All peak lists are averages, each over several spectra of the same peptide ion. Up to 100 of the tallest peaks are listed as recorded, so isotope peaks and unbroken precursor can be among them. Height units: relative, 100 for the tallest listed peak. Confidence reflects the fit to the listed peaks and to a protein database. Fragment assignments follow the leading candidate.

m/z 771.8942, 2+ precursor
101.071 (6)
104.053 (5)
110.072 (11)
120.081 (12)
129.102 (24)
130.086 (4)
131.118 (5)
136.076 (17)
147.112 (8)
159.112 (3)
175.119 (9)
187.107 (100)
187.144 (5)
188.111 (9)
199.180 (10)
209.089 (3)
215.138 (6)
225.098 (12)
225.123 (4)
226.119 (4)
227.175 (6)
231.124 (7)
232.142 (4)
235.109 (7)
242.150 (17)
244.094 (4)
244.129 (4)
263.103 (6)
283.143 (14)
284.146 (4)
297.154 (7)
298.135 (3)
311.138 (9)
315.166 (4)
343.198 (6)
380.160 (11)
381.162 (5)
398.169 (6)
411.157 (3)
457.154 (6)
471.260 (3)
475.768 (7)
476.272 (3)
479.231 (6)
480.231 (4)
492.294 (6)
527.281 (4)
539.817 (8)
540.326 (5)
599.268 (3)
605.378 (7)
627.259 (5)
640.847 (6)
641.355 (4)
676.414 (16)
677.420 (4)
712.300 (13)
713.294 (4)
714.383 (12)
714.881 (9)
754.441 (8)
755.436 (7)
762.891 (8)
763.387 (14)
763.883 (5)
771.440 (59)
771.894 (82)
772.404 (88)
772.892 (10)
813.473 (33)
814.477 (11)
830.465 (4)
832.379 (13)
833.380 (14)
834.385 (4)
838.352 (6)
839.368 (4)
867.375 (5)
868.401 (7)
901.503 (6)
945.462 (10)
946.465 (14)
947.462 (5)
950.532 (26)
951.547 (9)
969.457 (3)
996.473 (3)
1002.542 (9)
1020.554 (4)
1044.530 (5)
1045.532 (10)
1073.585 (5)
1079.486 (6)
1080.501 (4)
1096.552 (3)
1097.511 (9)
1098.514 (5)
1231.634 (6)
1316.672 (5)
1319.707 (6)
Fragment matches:
175.119 y1 +R
232.142 y2 +G
492.294 y4 +FL
605.378 y5 +L
676.414 y6 +A
813.473 y7 +H
950.532 y8 +H
475.768 y8++
539.817 y9++ +K
640.847 y11++ +SD
714.383 y12++ +F
263.103 b2 +DF
867.375 b7
712.300 b6-H2O
713.294 b6-NH3
235.109 a2
762.891 precursor-H2O++
763.387 precursor-NH3++
771.894 precursor++
110.072 H immonium
120.081 F immonium
476.272 y8++ isotope
540.326 y9++ isotope
641.355 y11++ isotope
677.420 y6 isotope
714.881 y12++ isotope
763.883 precursor-NH3++ isotope
772.404 precursor++ isotope
814.477 y7 isotope
951.547 y8 isotope
Match: DFSDKHHALFLGR
Confidence: almost certain, 99%
Formula: C70H103N21O19 | Theoretical neutral mass: 1541.7739 Da | Bond coverage: 10 of 12 | Protein match: Glutamine--fructose-6-phosphate aminotransferase [isomerizing] (glmS, P17169) | Protein positions: 461-473 | Order taken from the database: S3-D4, F10-L11

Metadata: Derived from Escherichia coli. Fragmentation | HCD.